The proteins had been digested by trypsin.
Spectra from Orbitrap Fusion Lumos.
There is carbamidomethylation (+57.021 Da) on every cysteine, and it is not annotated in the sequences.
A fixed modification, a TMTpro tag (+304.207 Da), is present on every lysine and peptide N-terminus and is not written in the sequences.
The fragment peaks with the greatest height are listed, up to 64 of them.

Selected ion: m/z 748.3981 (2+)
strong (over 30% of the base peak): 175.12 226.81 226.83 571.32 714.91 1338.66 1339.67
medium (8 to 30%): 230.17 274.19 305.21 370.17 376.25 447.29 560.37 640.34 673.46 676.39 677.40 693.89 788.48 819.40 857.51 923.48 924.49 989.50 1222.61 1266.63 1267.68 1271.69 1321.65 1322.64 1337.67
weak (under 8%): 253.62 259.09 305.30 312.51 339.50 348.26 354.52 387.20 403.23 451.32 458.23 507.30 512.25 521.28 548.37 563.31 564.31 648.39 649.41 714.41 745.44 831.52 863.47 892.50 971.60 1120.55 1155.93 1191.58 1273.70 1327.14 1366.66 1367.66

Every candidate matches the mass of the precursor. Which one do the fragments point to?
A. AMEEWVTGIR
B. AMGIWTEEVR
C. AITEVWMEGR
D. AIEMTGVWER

Candidate B, AMGIWTEEVR. b and y ions matched in the spectrum: 5 for A, 12 for B, 3 for C and 3 for D.

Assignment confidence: 0.99
Assignments:
175.12,y1+
274.19,y2+
403.23,y3+
819.40,y6+
989.50,y8+
1120.55,y9+
376.25,b1+
507.30,b2+
564.31,b3+
677.40,b4+
863.47,b5+
1222.61,b8+
458.23,y7-NH3++
348.26,a1+
649.41,a4+
305.21,intact tag